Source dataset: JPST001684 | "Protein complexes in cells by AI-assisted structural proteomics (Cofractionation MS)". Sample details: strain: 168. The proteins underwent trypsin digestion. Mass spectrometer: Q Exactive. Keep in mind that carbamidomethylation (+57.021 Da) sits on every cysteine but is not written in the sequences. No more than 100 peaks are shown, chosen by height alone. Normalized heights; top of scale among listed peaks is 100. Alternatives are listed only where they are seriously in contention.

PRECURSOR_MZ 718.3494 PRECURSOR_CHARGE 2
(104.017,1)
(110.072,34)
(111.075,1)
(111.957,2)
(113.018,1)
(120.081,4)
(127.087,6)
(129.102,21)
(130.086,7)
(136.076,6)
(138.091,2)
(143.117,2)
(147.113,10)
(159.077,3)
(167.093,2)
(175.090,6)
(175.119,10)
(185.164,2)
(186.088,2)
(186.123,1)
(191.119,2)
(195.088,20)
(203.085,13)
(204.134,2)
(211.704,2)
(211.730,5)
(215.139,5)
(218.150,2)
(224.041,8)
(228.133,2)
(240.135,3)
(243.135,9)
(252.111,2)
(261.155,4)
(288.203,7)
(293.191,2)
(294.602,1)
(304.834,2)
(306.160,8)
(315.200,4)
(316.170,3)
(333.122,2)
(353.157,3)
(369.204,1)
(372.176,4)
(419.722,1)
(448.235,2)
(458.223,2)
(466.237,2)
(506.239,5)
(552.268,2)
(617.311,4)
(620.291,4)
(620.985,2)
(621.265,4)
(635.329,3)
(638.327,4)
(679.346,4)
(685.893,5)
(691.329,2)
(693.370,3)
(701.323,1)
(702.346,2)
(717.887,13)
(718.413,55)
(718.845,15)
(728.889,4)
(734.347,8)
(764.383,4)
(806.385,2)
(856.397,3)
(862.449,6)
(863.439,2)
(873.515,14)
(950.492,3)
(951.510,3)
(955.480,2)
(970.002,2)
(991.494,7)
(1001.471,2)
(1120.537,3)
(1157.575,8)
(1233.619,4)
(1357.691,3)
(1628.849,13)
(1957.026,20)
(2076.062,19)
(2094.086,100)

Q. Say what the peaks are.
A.
  175.119 y1
  306.160 y2
  506.239 y4
  621.265 y5
  734.347 y6
  862.449 y7
  991.494 y8
  1120.537 y9
  1233.619 y10
  617.311 y10++
  203.085 b2
  316.170 b3
  702.346 b6
  175.090 a2

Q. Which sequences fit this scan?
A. AMLEEKLDAEMR [99%]

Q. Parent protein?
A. Peptide chain release factor 1 (prfA, P45872), residues 63 to 74.